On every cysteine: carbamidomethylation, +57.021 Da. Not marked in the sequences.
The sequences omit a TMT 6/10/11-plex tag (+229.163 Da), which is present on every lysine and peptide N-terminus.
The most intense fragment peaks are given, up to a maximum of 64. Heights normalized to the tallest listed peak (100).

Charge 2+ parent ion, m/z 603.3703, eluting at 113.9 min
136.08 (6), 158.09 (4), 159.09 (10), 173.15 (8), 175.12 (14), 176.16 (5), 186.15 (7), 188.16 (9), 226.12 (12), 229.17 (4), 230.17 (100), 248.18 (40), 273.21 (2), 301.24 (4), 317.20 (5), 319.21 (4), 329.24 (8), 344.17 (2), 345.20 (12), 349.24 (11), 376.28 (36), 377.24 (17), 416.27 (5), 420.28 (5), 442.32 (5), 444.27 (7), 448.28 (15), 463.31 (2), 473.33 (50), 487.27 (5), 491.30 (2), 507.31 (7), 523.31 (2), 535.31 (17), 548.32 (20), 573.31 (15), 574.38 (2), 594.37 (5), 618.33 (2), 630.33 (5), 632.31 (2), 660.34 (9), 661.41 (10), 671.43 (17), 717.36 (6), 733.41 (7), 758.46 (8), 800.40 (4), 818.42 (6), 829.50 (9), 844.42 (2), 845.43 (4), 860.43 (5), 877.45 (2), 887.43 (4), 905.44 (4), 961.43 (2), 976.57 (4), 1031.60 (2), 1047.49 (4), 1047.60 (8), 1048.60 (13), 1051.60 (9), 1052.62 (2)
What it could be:
  FASPTPK [very high]
Monoisotopic mass: 1204.7222 Da | Precursor mass error: +3.2 ppm | Intensity explained: 48% | Bond coverage: 6 of 6 | Protein: E3 ubiquitin-protein ligase MYCBP2 (MYCBP2, O75592) | Position in protein: 2389-2395 | Species: Homo sapiens | Stretches of unproven order: none
Explained peaks: {"cleaved tag": 230.17, "y2": 473.33, "y1": 376.28, "y4": 671.43, "b1": 377.24, "b3": 535.31, "b2": 448.28, "a1": 349.24, "y6": 829.50, "y5": 758.46, "b5": 733.41, "a3": 507.31, "a2": 420.28, "precursor-H2O^2": 594.37, "y3": 574.38}
Probable second peptide in the scan: DVESPSWR (2+, m/z 602.81): y1 175.12, b2 444.27, b3 573.31, b4 660.34, b6 844.42, y7 860.43

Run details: Sample from Homo sapiens. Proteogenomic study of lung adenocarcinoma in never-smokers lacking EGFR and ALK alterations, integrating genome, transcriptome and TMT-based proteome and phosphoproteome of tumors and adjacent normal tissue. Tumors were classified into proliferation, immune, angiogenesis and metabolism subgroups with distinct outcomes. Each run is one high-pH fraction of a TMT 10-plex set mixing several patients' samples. The sample: material: lung tissue; clinical group: never-smoker lung adenocarcinoma without EGFR or ALK alteration; extract: tryptic peptides, high-pH reversed-phase fraction, global proteome; fraction: 19. Proteolysis was carried out with trypsin. Spectra were recorded on Q Exactive using HCD fragmentation.